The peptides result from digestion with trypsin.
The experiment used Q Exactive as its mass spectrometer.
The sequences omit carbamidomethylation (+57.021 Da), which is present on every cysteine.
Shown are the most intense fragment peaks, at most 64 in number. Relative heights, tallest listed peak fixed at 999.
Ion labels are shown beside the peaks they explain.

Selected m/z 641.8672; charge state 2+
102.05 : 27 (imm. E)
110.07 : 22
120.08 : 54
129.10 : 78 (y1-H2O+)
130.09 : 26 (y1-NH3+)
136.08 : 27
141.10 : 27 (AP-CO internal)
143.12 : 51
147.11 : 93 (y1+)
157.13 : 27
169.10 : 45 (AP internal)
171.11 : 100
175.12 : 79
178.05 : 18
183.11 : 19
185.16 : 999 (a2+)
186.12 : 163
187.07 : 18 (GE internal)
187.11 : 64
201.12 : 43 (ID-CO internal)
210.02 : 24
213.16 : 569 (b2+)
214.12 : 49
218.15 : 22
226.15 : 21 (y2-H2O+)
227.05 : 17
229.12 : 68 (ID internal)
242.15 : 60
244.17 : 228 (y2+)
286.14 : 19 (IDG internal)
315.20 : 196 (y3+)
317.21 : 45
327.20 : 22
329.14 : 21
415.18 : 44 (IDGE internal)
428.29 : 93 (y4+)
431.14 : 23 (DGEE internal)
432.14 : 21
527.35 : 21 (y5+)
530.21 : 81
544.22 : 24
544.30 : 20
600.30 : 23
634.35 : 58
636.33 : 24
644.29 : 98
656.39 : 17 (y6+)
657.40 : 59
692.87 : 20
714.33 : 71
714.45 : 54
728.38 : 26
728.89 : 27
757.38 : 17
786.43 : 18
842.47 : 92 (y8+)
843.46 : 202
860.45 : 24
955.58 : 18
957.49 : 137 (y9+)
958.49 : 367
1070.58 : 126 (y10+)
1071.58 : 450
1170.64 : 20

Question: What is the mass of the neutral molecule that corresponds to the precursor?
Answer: Neutral mass = 2 × (m/z − 1.00728) = 1281.720 Da.

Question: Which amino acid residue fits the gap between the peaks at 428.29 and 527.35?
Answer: The difference is 99.06, which corresponds to valine (V), residue mass 99.07.

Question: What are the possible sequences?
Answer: LVIDGEEVIAPK
Reliability: very strong

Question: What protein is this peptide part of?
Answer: NADH-quinone oxidoreductase (RAM_02695, A0A9R0NR27), residues 22 to 33.

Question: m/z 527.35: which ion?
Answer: m/z 527.35 is labelled y5+, which refers to the last 5 residues (VIAPK), charge 1+.

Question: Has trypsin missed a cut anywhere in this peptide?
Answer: None were missed.